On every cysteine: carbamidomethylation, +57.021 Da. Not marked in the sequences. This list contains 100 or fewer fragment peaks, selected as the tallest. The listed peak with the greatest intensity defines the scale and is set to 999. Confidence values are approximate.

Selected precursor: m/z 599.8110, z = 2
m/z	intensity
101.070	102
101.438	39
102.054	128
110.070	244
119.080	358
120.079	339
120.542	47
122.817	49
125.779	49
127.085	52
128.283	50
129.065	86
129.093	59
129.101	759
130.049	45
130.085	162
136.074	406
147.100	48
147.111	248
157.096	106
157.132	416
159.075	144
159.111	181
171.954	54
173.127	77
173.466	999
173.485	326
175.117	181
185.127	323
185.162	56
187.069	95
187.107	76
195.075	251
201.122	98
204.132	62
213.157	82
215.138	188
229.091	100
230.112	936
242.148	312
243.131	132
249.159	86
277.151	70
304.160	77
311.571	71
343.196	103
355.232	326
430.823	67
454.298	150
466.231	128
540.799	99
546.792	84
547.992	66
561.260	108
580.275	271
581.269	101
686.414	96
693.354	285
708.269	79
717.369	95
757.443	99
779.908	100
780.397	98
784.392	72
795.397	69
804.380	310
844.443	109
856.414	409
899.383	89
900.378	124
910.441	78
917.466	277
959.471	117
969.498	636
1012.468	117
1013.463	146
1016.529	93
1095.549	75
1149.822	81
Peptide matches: {"TQLYINSTMK": "99%"}
Calculated mass: 1197.6064 Da
Matched intensity: 32%
Bonds covered: 6 of 9
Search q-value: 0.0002
Source protein: Reticulon (ROHU_036998, A0A498M998)
Location: 602-611
Precursor neutral mass: 1197.607 Da
Ion assignments:
* 147.111 = y1
* 466.231 = y4
* 580.275 = y5
* 693.354 = y6
* 856.414 = y7
* 969.498 = y8
* 230.112 = b2
* 343.196 = b3
* 129.101 = y1-18
* 130.085 = y1-17
* 101.070 = imm(Q)
* 136.074 = imm(Y)

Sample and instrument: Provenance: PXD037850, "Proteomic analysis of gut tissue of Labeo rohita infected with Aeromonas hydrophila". Sample species: Labeo rohita. The sample: material: intestine tissue; treatment: vehicle (PBS injection); time: 48 hours post infection. Protease for the digest: trypsin. Which instrument and fragmentation? Orbitrap Fusion and HCD.